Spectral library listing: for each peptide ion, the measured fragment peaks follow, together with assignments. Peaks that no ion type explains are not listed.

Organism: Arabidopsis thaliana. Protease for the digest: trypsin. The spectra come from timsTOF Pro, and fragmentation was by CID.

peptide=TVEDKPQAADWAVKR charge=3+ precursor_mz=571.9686
ion 1513.794: 100 <y13>
ion 1141.623: 73 <y10>
ion 1495.781: 27 <y13-H2O>
ion 1612.866: 25 <y14>
ion 659.407: 24 <y5>
ion 355.168: 18 <int(EDK-H2O)>
ion 845.467: 17 <y7>
ion 473.325: 15 <y4>
ion 774.434: 14 <y6>
ion 692.880: 13 <y12++>
ion 916.512: 12 <y8>
ion 402.285: 7 <y3>
ion 514.275: 7 <y9-NH3++>
ion 385.261: 5 <y3-NH3>
ion 423.240: 5 <y7++>
ion 470.233: 5 <int(EDKP)>
ion 373.177: 4 <int(EDK)>
ion 566.292: 3 <p-NH3+++>
ion 522.793: 3 <y9++>
ion 940.492: 3 <b9>
ion 626.851: 2 <y11-NH3++>
ion 303.219: 2 <y2>
ion 435.230: 2 <b8++>
ion 635.363: 2 <y11++>
ion 244.131: 2 <int(DK)>
ion 286.192: 2 <y2-NH3>
ion 513.779: 2 <y9-H2O++>
Confidence in the match: very strong, 99%

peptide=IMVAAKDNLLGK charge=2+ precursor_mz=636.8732
ion 787.479: 100 <y7>
ion 514.816: 81 <y10++>
ion 580.338: 73 <y11++>
ion 858.522: 72 <y8>
ion 1028.600: 47 <y10>
ion 956.527: 42 <b9>
ion 929.556: 41 <y9>
ion 465.281: 34 <y9++>
ion 344.203: 28 <b3>
ion 628.358: 21 <p-NH3++>
ion 641.369: 18 <y6-H2O>
ion 1011.595: 13 <y10-NH3>
ion 544.340: 11 <y5>
ion 343.165: 11 <int(DNL)>
ion 841.481: 10 <y8-NH3>
ion 770.457: 9 <y7-NH3>
ion 456.272: 9 <y9-H2O++>
ion 1159.648: 8 <y11>
ion 825.440: 7 <b8-H2O>
ion 843.446: 6 <b8>
ion 729.398: 2 <b7>
ion 571.830: 2 <y11-NH3++>
Confidence in the match: very strong, 99%